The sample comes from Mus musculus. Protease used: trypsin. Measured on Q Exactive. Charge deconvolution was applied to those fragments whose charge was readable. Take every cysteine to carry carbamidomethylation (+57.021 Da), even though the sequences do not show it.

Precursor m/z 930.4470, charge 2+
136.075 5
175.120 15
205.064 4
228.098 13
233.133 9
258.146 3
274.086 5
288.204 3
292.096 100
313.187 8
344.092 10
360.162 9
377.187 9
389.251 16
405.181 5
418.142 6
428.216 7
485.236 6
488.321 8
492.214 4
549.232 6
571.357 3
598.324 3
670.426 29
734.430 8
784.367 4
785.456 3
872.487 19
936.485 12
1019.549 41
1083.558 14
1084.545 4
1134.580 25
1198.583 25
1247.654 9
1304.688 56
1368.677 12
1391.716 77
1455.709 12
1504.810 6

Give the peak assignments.
175.12 is y1, 228.10 is b3-CH4SO, 258.15 is int. ISG, 274.09 is b3-H2O, 288.20 is y2, 292.10 is b3, 377.19 is a4, 389.25 is y3, 405.18 is b4, 428.22 is b5-CH4SO, 485.24 is b6-CH4SO, 488.32 is y4, 492.21 is b5, 549.23 is b6, 571.36 is y5-CH4SO, 598.32 is b7-CH4SO, 670.43 is y6-CH4SO, 734.43 is y6, 785.46 is y7-CH4SO, 872.49 is y8-CH4SO, 936.49 is y8, 1019.55 is y9-CH4SO, 1083.56 is y9, 1134.58 is y10-CH4SO, 1198.58 is y10, 1304.69 is y12-CH4SO, 1368.68 is y12, 1391.72 is y13-CH4SO, 1455.71 is y13, 1504.81 is y14-CH4SO

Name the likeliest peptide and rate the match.
1) SGM(ox)ISGLDFSDVM(ox)VTIR	very high

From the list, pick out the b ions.
b3, b4, b5 and b6.

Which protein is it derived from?
Electrogenic aspartate/glutamate antiporter SLC25A12, mitochondrial (Slc25a12, Q8BH59), residues 174 to 190.

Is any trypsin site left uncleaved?
Zero.